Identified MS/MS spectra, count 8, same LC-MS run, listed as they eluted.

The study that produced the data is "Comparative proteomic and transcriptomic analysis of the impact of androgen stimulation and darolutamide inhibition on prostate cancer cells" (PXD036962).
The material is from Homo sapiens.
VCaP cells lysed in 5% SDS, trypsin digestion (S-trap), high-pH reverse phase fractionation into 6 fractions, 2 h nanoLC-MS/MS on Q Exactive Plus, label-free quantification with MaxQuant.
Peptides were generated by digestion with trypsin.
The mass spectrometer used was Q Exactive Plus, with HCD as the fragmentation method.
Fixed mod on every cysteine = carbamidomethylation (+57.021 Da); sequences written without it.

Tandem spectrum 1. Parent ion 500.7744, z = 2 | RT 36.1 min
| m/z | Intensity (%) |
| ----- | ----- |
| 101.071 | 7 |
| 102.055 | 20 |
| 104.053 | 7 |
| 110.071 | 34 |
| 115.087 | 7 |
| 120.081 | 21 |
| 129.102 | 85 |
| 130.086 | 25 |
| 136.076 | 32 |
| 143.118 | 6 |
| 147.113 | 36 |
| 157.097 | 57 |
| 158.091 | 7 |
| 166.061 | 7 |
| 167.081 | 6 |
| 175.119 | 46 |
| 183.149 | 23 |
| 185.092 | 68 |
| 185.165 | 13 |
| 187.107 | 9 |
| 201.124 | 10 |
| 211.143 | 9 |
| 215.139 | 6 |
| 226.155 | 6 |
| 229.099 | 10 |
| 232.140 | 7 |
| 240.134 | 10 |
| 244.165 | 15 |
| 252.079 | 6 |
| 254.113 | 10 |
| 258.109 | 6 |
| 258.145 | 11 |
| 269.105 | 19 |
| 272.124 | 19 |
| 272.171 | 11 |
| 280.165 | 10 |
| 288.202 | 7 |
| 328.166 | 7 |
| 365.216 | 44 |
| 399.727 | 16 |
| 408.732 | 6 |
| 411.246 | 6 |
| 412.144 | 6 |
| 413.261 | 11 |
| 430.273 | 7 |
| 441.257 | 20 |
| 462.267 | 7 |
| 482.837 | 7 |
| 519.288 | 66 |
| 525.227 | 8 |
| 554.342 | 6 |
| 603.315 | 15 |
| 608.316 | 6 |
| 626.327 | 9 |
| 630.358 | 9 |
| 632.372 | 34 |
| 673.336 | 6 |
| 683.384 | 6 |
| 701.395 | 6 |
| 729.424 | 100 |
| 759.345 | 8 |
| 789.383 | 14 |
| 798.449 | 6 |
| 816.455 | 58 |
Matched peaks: 175.119 [y1]; 462.267 [y4]; 519.288 [y5]; 632.372 [y6]; 729.424 [y7]; 365.216 [y7²⁺]; 816.455 [y8]; 408.732 [y8²⁺]; 185.092 [b2]; 272.124 [b3]; 158.091 [y1-NH3]; 798.449 [y8-H2O]; 399.727 [y8-H2O²⁺]; 167.081 [b2-H2O]; 254.113 [b3-H2O]; 157.097 [a2]; 183.149 [internal PL-CO]; 187.107 [internal SV]; 211.143 [internal PL]
Assignment: SPSPLGTSVR (confidence 99%)
Elemental formula: C42H73N13O15 | Cleavages seen: 6 of 9 | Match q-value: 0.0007

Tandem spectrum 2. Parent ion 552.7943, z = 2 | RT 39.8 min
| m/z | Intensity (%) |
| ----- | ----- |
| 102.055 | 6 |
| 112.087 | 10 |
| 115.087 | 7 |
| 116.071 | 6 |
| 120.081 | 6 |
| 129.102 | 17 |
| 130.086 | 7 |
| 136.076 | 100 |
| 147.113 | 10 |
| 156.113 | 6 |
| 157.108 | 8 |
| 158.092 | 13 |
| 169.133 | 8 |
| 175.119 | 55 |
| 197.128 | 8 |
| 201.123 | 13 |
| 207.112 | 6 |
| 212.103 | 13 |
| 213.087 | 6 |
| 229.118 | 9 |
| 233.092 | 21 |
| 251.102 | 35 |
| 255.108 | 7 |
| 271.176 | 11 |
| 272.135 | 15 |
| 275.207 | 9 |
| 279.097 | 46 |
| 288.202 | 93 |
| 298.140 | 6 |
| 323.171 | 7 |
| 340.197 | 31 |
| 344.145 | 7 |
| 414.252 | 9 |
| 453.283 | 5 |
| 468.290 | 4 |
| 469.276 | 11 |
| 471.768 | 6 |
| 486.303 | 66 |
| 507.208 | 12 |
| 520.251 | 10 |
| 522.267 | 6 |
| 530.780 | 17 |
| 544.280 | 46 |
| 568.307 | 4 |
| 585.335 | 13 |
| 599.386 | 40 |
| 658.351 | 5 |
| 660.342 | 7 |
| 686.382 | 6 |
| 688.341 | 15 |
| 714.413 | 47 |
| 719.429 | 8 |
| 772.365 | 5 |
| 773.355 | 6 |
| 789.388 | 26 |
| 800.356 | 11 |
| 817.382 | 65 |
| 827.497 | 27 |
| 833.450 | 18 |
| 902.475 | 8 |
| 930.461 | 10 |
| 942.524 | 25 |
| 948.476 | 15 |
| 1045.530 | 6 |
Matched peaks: 175.119 [y1]; 288.202 [y2]; 585.335 [y5]; 686.382 [y6]; 833.450 [y7]; 948.476 [y8]; 272.135 [b2]; 520.251 [b4]; 688.341 [b6]; 817.382 [b7]; 930.461 [b8]; 157.108 [y1-H2O]; 158.092 [y1-NH3]; 271.176 [y2-NH3]; 568.307 [y5-NH3]; 255.108 [b2-NH3]; 800.356 [b7-NH3]; 660.342 [a6]; 789.388 [a7]; 902.475 [a8]; 544.280 [p-NH3²⁺]; 298.140 [internal PAE]; 102.055 [Imm-E]; 112.087 [Imm-R-NH3]; 120.081 [Imm-F]
Assignment: RDFTPAELR (confidence 99%)
Elemental formula: C48H77N15O15 | Cleavages seen: 7 of 8 | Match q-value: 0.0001

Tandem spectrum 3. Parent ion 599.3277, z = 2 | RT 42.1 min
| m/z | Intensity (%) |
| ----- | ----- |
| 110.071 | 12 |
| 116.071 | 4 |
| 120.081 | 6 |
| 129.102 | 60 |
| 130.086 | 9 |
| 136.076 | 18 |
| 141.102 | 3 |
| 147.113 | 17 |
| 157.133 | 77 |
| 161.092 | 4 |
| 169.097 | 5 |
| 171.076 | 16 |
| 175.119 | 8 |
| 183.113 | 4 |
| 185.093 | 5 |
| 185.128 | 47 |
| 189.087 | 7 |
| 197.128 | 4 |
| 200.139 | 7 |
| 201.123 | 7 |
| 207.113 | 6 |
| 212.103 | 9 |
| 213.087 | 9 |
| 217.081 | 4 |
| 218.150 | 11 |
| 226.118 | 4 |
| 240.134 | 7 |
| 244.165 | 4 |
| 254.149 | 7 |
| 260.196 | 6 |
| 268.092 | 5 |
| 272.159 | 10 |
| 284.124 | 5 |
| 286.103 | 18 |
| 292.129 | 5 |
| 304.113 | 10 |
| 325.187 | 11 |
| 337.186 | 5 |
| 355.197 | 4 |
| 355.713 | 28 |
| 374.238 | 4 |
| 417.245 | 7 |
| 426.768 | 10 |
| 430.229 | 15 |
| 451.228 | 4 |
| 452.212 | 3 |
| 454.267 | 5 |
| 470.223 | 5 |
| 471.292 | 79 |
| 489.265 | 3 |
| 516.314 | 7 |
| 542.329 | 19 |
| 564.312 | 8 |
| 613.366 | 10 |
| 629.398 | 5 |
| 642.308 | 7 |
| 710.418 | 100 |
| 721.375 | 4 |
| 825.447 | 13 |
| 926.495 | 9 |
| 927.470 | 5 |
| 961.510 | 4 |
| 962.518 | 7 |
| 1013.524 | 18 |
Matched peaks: 147.113 [y1]; 260.196 [y2]; 374.238 [y3]; 471.292 [y4]; 542.329 [y5]; 613.366 [y6]; 710.418 [y7]; 355.713 [y7²⁺]; 825.447 [y8]; 926.495 [y9]; 1013.524 [y10]; 185.128 [b2]; 272.159 [b3]; 129.102 [y1-H2O]; 130.086 [y1-NH3]; 454.267 [y4-NH3]; 254.149 [b3-H2O]; 355.197 [b4-H2O]; 470.223 [b5-H2O]; 157.133 [a2]; 244.165 [a3]; 141.102 [internal PA-CO]; 161.092 [internal ST-CO]; 169.097 [internal PA]; 171.076 [internal ST-H2O]; 183.113 [internal LS-H2O]; 185.093 [internal DP-CO]; 189.087 [internal ST]; 201.123 [internal LS]; 212.103 [internal PN]; 213.087 [internal DP]; 217.081 [internal TD]; 240.134 [internal PAA]; 284.124 [internal DPA]; 286.103 [internal STD-H2O]; 304.113 [internal STD]; 325.187 [internal PNL]; 337.186 [internal PAAP]; 451.228 [internal PAAPN]; 564.312 [internal PAAPNL]
Assignment: ALSTDPAAPNLK (confidence 99%)
Elemental formula: C52H88N14O18 | Cleavages seen: 10 of 11 | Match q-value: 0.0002

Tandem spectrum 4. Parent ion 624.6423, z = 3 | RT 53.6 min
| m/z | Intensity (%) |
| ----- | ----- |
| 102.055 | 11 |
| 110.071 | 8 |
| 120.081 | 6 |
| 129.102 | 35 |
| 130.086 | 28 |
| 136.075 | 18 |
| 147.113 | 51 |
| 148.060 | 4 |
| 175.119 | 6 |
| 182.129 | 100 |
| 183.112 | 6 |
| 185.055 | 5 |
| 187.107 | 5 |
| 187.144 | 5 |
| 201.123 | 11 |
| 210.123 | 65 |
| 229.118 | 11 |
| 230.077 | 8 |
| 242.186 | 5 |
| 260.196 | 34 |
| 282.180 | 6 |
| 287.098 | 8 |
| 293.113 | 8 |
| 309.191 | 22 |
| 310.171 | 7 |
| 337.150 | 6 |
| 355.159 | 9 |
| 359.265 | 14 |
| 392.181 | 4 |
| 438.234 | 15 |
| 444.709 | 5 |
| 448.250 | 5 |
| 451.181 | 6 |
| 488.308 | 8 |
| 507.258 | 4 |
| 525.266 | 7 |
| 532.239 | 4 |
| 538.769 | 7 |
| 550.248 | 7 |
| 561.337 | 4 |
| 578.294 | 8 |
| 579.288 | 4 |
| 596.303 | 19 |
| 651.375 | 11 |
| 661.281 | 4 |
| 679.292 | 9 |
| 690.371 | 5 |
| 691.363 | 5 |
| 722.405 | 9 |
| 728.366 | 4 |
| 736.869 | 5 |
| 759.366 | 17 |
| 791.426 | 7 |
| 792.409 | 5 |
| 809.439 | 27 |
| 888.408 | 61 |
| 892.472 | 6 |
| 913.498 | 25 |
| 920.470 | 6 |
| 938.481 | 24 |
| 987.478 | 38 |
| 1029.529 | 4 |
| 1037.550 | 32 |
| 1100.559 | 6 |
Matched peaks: 175.119 [y1]; 448.250 [y4]; 561.337 [y5]; 690.371 [y6]; 791.426 [y7]; 892.472 [y8]; 1029.529 [y9]; 736.869 [y13²⁺]; 230.077 [b2]; 287.098 [b3]; 532.239 [b10-H2O²⁺]; 102.055 [Imm-E]; 110.071 [Imm-H]
Assignment: DNGLNTLDHTTEISVSR (confidence 90%)
Elemental formula: C76H126N24O31 | Cleavages seen: 10 of 16 | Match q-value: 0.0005

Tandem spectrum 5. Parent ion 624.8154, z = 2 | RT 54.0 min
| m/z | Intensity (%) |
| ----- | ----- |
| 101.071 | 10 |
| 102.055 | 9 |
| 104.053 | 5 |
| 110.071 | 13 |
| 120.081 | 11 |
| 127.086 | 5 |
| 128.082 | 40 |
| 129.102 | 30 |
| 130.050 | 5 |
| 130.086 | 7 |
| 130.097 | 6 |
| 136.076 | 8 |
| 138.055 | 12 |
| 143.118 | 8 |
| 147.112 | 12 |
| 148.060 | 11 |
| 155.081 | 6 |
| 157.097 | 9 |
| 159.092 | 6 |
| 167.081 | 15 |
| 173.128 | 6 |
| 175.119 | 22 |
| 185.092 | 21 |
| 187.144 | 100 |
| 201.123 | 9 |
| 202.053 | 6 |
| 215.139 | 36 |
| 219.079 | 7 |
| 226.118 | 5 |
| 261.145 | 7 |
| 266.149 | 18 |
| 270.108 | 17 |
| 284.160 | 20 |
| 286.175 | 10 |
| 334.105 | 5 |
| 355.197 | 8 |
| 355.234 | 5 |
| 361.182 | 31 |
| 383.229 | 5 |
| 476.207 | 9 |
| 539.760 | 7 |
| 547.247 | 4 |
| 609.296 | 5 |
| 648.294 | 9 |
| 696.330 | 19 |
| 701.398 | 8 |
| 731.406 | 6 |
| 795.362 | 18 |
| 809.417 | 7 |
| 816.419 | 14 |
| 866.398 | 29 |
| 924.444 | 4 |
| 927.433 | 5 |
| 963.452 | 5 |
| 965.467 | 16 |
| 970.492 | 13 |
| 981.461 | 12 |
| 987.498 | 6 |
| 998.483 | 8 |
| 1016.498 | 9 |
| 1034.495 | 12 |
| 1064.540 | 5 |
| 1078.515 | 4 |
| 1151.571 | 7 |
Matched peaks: 175.119 [y1]; 609.296 [y5]; 696.330 [y6]; 809.417 [y7]; 924.444 [y8]; 981.461 [y9]; 1078.515 [y10]; 539.760 [y10²⁺]; 963.452 [y9-H2O]; 143.118 [a2]; 102.055 [Imm-E]; 136.076 [Imm-Y]
Assignment: GLPGDISAAYER (confidence 90%)
Elemental formula: C54H85N15O19 | Cleavages seen: 7 of 11 | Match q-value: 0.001

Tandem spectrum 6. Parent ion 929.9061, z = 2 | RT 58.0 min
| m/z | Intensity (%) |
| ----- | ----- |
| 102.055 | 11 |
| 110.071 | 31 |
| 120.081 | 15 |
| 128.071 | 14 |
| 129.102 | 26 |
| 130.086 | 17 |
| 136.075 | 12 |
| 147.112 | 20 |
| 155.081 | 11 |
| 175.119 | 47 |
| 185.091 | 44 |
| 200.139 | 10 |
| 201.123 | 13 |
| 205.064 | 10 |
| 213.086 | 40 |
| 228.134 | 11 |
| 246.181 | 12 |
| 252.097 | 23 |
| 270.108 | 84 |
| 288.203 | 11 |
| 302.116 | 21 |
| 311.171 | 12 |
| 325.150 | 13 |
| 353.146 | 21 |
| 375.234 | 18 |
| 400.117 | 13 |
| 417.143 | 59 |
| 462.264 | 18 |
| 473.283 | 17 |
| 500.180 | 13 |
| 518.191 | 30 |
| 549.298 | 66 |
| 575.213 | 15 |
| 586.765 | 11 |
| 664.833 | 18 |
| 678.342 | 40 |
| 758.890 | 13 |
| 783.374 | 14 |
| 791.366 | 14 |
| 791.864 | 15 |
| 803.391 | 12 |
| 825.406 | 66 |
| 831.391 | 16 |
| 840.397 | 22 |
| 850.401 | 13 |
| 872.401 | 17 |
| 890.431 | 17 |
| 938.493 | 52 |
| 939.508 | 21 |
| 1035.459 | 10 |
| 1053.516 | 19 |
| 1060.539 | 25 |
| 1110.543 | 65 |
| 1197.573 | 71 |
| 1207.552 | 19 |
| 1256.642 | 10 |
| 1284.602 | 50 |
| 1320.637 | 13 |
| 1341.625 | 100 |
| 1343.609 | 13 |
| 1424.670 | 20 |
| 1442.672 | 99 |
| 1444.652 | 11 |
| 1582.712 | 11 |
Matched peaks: 175.119 [y1]; 288.203 [y2]; 375.234 [y3]; 462.264 [y4]; 549.298 [y5]; 678.342 [y6]; 825.406 [y7]; 938.493 [y8]; 1053.516 [y9]; 1110.543 [y10]; 1197.573 [y11]; 1284.602 [y12]; 1341.625 [y13]; 1442.672 [y14]; 872.401 [y17²⁺]; 213.086 [b2]; 270.108 [b3]; 417.143 [b4]; 518.191 [b5]; 575.213 [b6]; 1424.670 [y14-H2O]; 840.397 [y17-CH4SO²⁺]; 252.097 [b3-H2O]; 353.146 [b4-CH4SO]; 500.180 [b5-H2O]; 185.091 [a2]; 155.081 [internal PG]; 201.123 [internal SL]; 205.064 [internal GM[+15.9949]]; 302.116 [internal PGM[+15.9949]]; 102.055 [Imm-E]; 120.081 [Imm-F]
Assignment: DPGM[+15.9949]TGSSGDIFESSSLR (confidence 99%)
Elemental formula: C75H119N21O32S | Cleavages seen: 17 of 17 | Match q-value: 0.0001

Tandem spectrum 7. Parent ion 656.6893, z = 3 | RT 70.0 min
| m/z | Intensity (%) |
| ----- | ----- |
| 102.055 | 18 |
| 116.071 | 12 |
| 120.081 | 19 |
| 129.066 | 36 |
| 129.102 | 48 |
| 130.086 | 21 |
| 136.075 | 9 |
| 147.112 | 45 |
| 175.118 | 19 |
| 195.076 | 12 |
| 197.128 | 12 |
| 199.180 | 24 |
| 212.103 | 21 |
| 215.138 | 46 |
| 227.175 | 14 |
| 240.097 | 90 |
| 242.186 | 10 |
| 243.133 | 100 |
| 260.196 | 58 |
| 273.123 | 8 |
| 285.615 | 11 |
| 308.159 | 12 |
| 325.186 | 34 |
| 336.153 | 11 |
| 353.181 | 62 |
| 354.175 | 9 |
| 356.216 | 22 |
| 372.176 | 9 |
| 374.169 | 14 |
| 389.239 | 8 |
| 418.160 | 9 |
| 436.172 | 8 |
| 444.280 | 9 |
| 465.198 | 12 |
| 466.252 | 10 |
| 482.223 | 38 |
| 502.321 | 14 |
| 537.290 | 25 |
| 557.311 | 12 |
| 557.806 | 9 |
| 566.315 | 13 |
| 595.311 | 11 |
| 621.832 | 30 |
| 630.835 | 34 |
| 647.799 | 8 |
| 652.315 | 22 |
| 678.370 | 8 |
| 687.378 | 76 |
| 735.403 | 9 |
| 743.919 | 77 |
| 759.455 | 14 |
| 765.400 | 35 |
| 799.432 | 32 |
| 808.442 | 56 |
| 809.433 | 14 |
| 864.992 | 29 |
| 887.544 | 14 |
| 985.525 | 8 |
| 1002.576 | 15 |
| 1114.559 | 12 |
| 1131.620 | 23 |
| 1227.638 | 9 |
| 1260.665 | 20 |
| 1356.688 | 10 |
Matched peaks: 147.112 [y1]; 260.196 [y2]; 389.239 [y3]; 502.321 [y4]; 759.455 [y6]; 444.280 [y7²⁺]; 1002.576 [y8]; 1131.620 [y9]; 566.315 [y9²⁺]; 1260.665 [y10]; 630.835 [y10²⁺]; 687.378 [y11²⁺]; 743.919 [y12²⁺]; 808.442 [y13²⁺]; 240.097 [b2]; 353.181 [b3]; 482.223 [b4]; 595.311 [b5]; 129.102 [y1-H2O]; 130.086 [y1-NH3]; 242.186 [y2-H2O]; 557.311 [y9-H2O²⁺]; 557.806 [y9-NH3²⁺]; 621.832 [y10-H2O²⁺]; 678.370 [y11-H2O²⁺]; 735.403 [y12-NH3²⁺]; 799.432 [y13-H2O²⁺]; 336.153 [b3-NH3]; 465.198 [b4-NH3]; 212.103 [a2]; 325.186 [a3]; 199.180 [internal LL-CO]; 215.138 [internal LE-CO]; 227.175 [internal LL]; 243.133 [internal LE]; 356.216 [internal LEL]; 372.176 [internal LEE]; 102.055 [Imm-E]
Assignment: [-17.0265]-QQLELLEEDKKELELK (confidence 99%)
Elemental formula: C87H146N20O31 | Cleavages seen: 13 of 15 | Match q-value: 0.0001

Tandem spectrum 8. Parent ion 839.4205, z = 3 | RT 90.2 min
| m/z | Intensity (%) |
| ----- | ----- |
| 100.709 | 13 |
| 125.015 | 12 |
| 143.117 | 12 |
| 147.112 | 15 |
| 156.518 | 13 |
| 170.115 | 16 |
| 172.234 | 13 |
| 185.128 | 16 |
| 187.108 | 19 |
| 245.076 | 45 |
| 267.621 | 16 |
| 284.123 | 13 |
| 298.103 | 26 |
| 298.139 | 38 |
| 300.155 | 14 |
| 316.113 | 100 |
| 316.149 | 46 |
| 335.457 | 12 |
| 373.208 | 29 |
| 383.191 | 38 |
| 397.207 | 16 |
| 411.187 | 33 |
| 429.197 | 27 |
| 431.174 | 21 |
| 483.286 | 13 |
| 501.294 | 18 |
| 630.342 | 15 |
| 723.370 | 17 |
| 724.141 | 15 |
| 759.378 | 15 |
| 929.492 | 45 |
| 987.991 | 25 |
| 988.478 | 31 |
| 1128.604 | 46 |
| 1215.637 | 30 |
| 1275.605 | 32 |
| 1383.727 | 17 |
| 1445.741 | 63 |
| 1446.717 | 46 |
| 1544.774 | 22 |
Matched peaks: 147.112 [y1]; 373.208 [y3]; 187.108 [y3²⁺]; 501.294 [y4]; 630.342 [y5]; 759.378 [y6]; 929.492 [y8]; 1275.605 [y11]; 1445.741 [y13]; 723.370 [y13²⁺]; 1544.774 [y14]; 987.991 [y18²⁺]; 245.076 [b2]; 316.113 [b3]; 429.197 [b4]; 483.286 [y4-H2O]; 298.103 [b3-H2O]; 411.187 [b4-H2O]; 185.128 [internal AL]; 298.139 [internal LDS-H2O]; 300.155 [internal DAL]; 316.149 [internal LDS]; 431.174 [internal DSVE]
Assignment: EDALLDSVEVGLSCVGLEEKPEK (confidence 99%)
Elemental formula: C107H178N26O41S | Cleavages seen: 13 of 22 | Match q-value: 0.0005